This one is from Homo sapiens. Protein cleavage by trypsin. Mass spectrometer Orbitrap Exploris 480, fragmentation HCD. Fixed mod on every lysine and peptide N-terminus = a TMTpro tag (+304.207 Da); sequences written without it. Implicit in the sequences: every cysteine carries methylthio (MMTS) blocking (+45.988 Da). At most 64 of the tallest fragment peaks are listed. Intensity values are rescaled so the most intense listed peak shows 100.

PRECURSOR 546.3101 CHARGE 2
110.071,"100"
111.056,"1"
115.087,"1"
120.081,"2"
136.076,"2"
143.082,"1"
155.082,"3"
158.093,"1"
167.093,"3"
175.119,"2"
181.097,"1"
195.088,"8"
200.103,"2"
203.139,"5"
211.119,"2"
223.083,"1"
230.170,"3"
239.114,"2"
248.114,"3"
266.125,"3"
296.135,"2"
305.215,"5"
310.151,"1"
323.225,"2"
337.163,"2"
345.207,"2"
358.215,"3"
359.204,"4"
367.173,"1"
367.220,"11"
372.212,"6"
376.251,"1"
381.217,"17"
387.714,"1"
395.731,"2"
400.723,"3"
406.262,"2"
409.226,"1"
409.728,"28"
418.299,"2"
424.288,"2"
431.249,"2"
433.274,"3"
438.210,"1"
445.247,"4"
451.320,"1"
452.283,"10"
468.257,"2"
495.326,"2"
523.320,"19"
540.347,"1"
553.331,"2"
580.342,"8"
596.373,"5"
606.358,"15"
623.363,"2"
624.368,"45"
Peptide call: FATHGAAL
ID confidence: 95%
PTMs: only the fixed ones
Calculated mass: 1090.6096 Da
Source protein: Paraspeckle component 1 (PSPC1, Q8WXF1)
Position in protein: 151-158
Taxon: Homo sapiens
Observed mass: 1090.606 Da
Residues the ladder does not order: A7-L8
Ion assignments:
110.07: imm H
624.37: b3
409.73: b5^2
523.32: b2
381.22: b4^2
606.36: b3-H2O
452.28: b1
195.09: internal HG
372.21: b4-H2O^2
305.22: intact tag
203.14: y2
596.37: a3
445.25: b6^2
266.13: internal HGA
167.09: internal HG-CO
400.72: b5-H2O^2
468.26: y5
424.29: a1
239.11: internal TH
120.08: imm F
200.10: internal GAA
495.33: a2
211.12: internal TH-CO
296.14: internal THG
337.16: internal HGAA
115.09: internal AA-CO
367.17: internal ATHG
310.15: internal ATH
143.08: internal AA